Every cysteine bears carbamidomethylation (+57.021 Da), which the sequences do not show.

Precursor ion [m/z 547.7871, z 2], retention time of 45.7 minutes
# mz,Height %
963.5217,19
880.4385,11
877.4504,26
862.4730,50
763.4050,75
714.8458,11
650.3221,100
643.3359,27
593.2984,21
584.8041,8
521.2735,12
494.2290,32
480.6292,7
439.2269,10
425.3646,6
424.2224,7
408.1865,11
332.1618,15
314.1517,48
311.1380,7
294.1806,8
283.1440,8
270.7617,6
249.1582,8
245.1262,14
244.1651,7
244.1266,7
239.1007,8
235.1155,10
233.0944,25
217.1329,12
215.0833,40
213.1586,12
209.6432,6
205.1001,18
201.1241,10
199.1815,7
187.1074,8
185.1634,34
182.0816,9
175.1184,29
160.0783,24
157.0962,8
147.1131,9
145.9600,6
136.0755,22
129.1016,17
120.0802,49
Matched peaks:
- 120.0802: imm F
- 129.1016: int GV-28
- 157.0962: int GV
- 175.1184: y_1
- 185.1634: int VL-28
- 201.1241: int TV
- 205.1001: a_2
- 213.1586: int VL
- 215.0833: b_2-18
- 233.0944: b_2
- 314.1517: b_3-18
- 332.1618: b_3
- 494.2290: y_4
- 593.2984: y_5
- 650.3221: y_6
- 763.4050: y_7
- 862.4730: y_8
- 963.5217: y_9
ID: MTVLGVGFDR (99%)
Mods: none
Molecular formula: C48H79N13O14S
Calculated monoisotopic mass: 1093.5590 Da
Error: +0.6 ppm
Explained intensity: 65%
Backbone bonds with an ion: 7 of 9
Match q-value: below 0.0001
Neutral mass: 1093.560 Da
Order not fixed by the main ion series: G7-D9

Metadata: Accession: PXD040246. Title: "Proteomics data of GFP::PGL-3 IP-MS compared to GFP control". The sample comes from Caenorhabditis elegans. Sample conditions: material: embryos; treatment: heat stress (26 °C); extract: GFP-Trap immunoprecipitation. Digestion enzyme: trypsin. Data were collected with HCD fragmentation on Orbitrap Exploris 480.